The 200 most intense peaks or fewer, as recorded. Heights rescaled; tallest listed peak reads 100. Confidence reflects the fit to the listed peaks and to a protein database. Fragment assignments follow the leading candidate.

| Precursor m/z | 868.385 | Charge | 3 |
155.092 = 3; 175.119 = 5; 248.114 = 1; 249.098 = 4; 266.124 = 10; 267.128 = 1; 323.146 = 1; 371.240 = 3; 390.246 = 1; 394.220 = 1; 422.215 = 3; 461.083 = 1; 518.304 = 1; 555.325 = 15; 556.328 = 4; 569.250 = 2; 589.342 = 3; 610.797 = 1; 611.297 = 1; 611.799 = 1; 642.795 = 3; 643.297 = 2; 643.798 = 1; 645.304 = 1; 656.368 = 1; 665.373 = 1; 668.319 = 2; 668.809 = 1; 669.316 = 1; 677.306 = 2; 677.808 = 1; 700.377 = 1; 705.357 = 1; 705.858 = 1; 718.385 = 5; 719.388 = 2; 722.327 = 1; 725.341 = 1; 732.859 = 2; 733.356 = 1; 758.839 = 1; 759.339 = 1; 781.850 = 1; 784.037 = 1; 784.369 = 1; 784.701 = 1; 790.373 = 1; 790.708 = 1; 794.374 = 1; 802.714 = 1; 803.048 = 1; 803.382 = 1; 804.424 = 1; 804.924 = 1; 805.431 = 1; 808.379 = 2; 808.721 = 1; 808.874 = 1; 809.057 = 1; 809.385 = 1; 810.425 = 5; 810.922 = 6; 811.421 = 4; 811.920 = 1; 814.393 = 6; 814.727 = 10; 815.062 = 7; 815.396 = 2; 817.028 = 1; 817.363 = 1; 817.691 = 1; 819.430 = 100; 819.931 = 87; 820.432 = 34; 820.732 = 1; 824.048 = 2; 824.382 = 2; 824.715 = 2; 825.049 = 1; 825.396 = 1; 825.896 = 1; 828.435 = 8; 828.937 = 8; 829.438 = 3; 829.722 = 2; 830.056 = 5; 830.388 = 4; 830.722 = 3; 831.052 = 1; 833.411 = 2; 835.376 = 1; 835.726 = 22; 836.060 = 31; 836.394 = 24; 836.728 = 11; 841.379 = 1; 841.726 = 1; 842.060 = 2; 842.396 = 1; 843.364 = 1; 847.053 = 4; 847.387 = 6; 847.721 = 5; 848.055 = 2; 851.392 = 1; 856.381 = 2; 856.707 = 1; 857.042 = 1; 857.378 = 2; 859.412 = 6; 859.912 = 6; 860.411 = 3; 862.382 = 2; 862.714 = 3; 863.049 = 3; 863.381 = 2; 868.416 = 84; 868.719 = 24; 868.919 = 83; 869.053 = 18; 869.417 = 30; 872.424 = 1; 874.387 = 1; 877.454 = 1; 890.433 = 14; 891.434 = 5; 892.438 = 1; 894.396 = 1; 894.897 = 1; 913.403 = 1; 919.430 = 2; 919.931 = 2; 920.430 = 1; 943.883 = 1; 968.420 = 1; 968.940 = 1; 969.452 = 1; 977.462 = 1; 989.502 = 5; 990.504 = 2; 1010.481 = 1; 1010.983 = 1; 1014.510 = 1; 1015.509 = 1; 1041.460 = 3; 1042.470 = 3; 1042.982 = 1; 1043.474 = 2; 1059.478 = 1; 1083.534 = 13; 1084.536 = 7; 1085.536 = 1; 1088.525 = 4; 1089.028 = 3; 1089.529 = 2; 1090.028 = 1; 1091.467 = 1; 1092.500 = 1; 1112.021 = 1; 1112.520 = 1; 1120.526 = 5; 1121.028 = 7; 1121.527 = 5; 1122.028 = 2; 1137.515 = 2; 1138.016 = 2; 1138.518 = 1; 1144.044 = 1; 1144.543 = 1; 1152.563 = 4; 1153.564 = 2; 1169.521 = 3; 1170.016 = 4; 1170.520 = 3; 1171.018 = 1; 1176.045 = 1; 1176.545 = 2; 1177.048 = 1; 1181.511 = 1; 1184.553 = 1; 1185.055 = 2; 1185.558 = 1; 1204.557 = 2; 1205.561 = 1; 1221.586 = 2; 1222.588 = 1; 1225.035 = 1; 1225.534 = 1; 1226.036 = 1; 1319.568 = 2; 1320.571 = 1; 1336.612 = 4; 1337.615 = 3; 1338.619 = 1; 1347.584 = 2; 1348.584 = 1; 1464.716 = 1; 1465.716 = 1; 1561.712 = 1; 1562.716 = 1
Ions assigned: y1 +R at 175.119, y3 +SK at 390.246, y4 +Q at 518.304, y5 +A at 589.342, y6 +E at 718.385, y7 +D at 833.411, y8 +G at 890.433, y9 +V at 989.502, y10 +Y at 1152.563, y11 +S[+79.9663] at 1319.568, y13^2 +KD at 781.850, y15^2 +GQ at 874.387, y17^2 +GM at 968.420, y19^2 +M[+15.9949]V at 1091.467, b2 +HQ at 266.124, b3 +G at 323.146, b4 +V at 422.215, b5 +M[+15.9949] at 569.250, b6 +V at 668.319, b7 +G at 725.341, b8 +M at 856.381, b9 +G at 913.403, b10 +Q at 1041.460, b12^2 +KD at 642.795, y6-18 at 700.377, y8-18 at 872.424, y11-98 at 1221.586, y11-98^2 at 611.297, y12-98 at 1336.612, y12-98^2 at 668.809, y13-98 at 1464.716, y13-98^2 at 732.859, y15-98^2 at 825.396, y17-98^2 at 919.430, y19-64^2 at 1059.478, y21-98^2 at 1120.526, y22-98^2 at 1184.553, y22-17^2 at 1225.035, b2-18 at 248.114, b2-17 at 249.098, b10-64 at 977.462, b13-98^2 at 677.306, b14-98^2 at 758.839, b15-98^2 at 808.379, b17-98^2 at 894.396, a4 at 394.220, p-98^3 at 835.726, p-64^3 at 847.053, p-18^3 at 862.382, b2 iso1 at 267.128, y11-98^2 iso1 at 611.799, b12^2 iso1 at 643.297, b12^2 iso2 at 643.798, b6 iso1 at 669.316, b13-98^2 iso1 at 677.808, y6 iso1 at 719.388, y13-98^2 iso1 at 733.356, b14-98^2 iso1 at 759.339, b15-98^2 iso1 at 808.874, b15-98^2 iso2 at 809.385, y15-98^2 iso1 at 825.896, p-98^3 iso1 at 836.060, p-98^3 iso2 at 836.394, p-98^3 iso3 at 836.728, p-64^3 iso1 at 847.387, p-64^3 iso2 at 847.721, p-64^3 iso3 at 848.055, b8 iso1 at 857.378, p-18^3 iso1 at 862.714, p-18^3 iso2 at 863.049, p-18^3 iso3 at 863.381, y8 iso1 at 891.434, y8 iso2 at 892.438, b17-98^2 iso1 at 894.897, y17-98^2 iso1 at 919.931, y17-98^2 iso2 at 920.430, y9 iso1 at 990.504, b10 iso1 at 1042.470, b10 iso2 at 1043.474, y21-98^2 iso1 at 1121.028, y21-98^2 iso2 at 1121.527, y21-98^2 iso3 at 1122.028, y10 iso1 at 1153.564, y22-98^2 iso1 at 1185.055, y22-98^2 iso2 at 1185.558, y11-98 iso1 at 1222.588, y22-17^2 iso1 at 1225.534, y22-17^2 iso2 at 1226.036, y11 iso1 at 1320.571, y12-98 iso1 at 1337.615, y12-98 iso2 at 1338.619, y13-98 iso1 at 1465.716
Best candidate: HQGVM[+15.9949]VGMGQKDS[+79.9663]YVGDEAQSKR - confident
Modified residues: oxidation on M5 and phosphorylation on S13
Molecular formula: C103H168N33O40PS2
Theoretical neutral mass: 2602.1305 Da
Matched intensity: 29%
Bonds covered: 19 of 22
Measured neutral mass: 2602.133 Da

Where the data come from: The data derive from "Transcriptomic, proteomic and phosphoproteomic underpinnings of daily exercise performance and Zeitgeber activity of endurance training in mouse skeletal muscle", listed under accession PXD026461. The sample was sourced from Mus musculus. Muscle lysed in 8 M urea, trypsin digested; phosphopeptides enriched by Fe(III)-IMAC; unmodified peptides TMT10plex or TMTpro 16plex labelled and high-pH fractionated; nanoLC C18 DDA HCD on Q Exactive HF or Orbitrap Fusion Lumos.